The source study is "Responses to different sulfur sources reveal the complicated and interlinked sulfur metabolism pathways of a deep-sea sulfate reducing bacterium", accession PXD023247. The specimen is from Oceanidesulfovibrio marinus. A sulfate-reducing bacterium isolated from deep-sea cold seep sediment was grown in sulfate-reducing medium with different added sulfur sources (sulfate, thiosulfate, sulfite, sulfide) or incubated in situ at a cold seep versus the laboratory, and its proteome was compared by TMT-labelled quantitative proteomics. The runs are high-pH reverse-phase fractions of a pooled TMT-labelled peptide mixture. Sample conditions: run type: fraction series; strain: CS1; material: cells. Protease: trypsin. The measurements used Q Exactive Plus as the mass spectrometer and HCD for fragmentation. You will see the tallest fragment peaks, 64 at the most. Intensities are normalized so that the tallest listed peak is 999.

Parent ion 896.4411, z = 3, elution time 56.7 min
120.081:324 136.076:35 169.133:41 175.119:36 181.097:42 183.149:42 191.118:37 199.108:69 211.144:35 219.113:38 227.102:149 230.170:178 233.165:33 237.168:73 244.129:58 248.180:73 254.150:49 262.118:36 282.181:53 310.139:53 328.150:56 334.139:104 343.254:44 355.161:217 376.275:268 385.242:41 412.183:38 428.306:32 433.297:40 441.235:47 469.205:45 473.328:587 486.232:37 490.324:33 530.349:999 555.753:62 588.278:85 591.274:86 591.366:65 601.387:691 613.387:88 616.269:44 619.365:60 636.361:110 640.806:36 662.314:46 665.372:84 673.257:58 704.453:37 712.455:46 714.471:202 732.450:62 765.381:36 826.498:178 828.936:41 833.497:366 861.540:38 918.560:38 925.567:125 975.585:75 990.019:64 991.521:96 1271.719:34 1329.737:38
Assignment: AFDASGLTGMFMEPEQGGFLAGPK[+229.1629] (0.99)
Modified residues: a TMT 6/10/11-plex tag on K24; Elemental formula: C118[13C]4H184N27[15N]O36S2; Theoretical neutral mass: 2686.2974 Da; Bond coverage: 12 of 23; Precursor neutral mass: 2686.301 Da
Fragment ions:
mz,ion
120.08,F immonium
191.12,a2
199.11,int. EP-CO
219.11,b2
227.10,int. EP
230.17,tag ion
237.17,y2(2+)
262.12,int. GGF
334.14,b3
355.16,int. PEQ
376.28,y1
412.18,int. PEQG
469.21,int. PEQGG
473.33,y2
530.35,y3
601.39,y4
616.27,int. PEQGGF
662.31,b7
665.37,y11(2+)
714.47,y5
861.54,y6
918.56,y7
975.59,y8
1329.74,y11